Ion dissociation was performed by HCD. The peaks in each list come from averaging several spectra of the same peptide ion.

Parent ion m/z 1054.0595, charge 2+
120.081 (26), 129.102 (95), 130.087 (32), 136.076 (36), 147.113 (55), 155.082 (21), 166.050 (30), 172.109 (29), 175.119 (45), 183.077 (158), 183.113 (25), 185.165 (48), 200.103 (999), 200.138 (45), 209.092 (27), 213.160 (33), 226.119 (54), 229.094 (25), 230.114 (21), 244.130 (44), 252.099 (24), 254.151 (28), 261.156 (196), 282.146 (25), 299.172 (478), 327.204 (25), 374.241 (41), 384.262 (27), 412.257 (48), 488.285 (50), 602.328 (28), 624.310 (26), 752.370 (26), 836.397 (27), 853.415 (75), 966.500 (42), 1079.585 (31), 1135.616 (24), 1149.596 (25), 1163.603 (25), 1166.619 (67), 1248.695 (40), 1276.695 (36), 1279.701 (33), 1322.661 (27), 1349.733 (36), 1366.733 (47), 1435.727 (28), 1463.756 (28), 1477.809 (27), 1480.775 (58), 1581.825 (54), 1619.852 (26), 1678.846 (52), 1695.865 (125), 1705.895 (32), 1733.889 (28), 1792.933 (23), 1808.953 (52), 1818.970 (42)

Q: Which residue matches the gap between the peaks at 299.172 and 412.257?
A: Gap of 113.085 observed, consistent with residue mass 113.084 for leucine or isoleucine (L/I).

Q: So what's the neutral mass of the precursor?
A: Subtract 1.00728 from the m/z and multiply the result by 2: 2106.104 Da.

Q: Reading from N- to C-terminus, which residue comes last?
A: That is lysine (K).

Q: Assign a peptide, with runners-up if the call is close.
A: {"AQVINTNSLSLITQNNINK and a sodium ion in place of a proton (+21.982 Da), position not fixed by the fragments": 0.99}

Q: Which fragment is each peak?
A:
172.109,a2
183.077,b2-NH3
185.165,internal-VI-CO
200.103,b2
213.160,internal-VI
229.094,internal-NN
230.114,internal-TQ
282.146,b3-NH3
299.172,b3
327.204,internal-VIN
384.262,a4
412.257,b4
624.310,y5
752.370,y6
836.397,y7-NH3
853.415,y7
966.500,y8
1079.585,y9
1149.596,y10-NH3
1166.619,y10
1279.701,y11
1366.733,y12
1463.756,y13-NH3
1480.775,y13
1581.825,y14
1678.846,y15-NH3
1695.865,y15
1808.953,y16

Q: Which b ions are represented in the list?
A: b2, b3 and b4.

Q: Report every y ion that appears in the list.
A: y5, y6, y7, y8, y9, y10, y11, y12, y13, y14, y15 and y16.